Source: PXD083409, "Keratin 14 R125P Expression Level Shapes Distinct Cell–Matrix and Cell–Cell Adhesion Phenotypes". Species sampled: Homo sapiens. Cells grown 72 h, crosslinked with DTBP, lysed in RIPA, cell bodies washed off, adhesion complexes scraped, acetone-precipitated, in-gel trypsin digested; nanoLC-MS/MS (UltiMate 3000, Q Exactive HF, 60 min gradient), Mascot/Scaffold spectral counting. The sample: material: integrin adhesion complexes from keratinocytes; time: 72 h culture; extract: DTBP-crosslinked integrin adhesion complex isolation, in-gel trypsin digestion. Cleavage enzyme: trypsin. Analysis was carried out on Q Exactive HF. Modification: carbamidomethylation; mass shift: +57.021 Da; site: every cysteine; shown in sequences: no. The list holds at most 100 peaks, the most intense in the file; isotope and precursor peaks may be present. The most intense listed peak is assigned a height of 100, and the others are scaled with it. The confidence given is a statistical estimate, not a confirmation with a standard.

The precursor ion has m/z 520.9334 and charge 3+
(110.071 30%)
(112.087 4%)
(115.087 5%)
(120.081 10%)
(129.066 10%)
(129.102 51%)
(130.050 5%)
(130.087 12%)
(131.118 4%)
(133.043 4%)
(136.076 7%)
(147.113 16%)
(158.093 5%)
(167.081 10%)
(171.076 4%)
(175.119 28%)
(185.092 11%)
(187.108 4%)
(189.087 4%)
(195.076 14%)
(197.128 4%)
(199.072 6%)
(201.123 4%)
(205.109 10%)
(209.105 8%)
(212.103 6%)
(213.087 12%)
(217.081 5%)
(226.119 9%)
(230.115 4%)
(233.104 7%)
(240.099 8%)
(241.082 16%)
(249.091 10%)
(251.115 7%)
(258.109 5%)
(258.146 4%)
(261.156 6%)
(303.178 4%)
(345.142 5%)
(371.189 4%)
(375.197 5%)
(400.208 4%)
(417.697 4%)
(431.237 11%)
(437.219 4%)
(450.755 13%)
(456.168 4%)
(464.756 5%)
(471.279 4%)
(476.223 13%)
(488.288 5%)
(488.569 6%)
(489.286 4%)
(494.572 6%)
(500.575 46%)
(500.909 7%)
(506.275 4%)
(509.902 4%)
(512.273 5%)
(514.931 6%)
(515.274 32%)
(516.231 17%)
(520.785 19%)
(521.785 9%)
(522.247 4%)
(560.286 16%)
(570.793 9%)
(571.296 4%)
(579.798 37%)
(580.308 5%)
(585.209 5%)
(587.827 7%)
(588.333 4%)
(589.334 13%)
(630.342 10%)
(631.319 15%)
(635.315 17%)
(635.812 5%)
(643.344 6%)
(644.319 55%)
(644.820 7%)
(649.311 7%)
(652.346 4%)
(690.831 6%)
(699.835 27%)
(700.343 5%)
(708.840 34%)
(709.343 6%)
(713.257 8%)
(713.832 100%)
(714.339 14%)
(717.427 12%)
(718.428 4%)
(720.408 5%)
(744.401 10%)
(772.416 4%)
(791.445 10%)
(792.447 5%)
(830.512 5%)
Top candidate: QEESEQIKTLNNK
Confidence: highly likely
Modifications: none
Calculated mass: 1559.7791 Da
Intensity explained: 17%
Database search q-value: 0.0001
Protein match: Keratin, type II cytoskeletal 7 (KRT7, P08729)
Organism: Homo sapiens
Stretches of unproven order: Q1-E2, S4-Q6
Labelled peaks: 129.102 -> y(1)-H2O; 241.082 -> b(2)-NH3; 147.113 -> y(1); 589.334 -> y(5); 717.427 -> y(6); 130.087 -> y(1)-NH3; 240.099 -> b(2)-H2O; 587.827 -> y(10)++; 514.931 -> prec-H2O+++; 643.344 -> y(11)-H2O++; 261.156 -> y(2); 375.197 -> y(3); 830.512 -> y(7); 488.288 -> y(4); 258.109 -> b(2); 471.279 -> y(8)-NH3++; 230.115 -> a(2); 652.346 -> y(11)++; 588.333 -> y(10)++ isotope; 718.428 -> y(6) isotope